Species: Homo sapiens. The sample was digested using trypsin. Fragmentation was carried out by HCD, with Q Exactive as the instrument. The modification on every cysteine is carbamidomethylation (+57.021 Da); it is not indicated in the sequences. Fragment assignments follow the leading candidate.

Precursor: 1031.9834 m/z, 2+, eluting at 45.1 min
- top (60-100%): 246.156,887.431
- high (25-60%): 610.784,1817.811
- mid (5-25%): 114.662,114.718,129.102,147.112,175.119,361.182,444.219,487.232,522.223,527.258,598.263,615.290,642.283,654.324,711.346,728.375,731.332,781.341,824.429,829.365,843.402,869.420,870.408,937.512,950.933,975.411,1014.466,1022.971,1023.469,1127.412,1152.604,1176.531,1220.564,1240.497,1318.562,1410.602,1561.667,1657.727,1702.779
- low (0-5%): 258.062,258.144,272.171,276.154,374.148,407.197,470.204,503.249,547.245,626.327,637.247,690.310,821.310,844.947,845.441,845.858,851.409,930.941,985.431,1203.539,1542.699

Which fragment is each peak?
887.431: y8; 246.156: y2; 1817.811: b17; 610.784: y11++; 1023.469: parent-NH3++; 361.182: y3; 1176.531: b11; 642.283: PSRADD internal; 870.408: y8-NH3; 869.420: y8-H2O; 1220.564: y11; 1702.779: b16; 711.346: b7-NH3; 843.402: b8; 175.119: y1; 598.263: b6-NH3; 615.290: b6; 1022.971: parent-H2O++; 1318.562: y12-NH3; 728.375: b7; 487.232: b5; 527.258: PSRAD internal; 985.431: y9-NH3; 930.941: y17++; 1203.539: y11-NH3; 470.204: b5-NH3; 374.148: b4; 547.245: y5

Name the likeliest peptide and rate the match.
AMGNLQIDFADPSRADDAR - 99%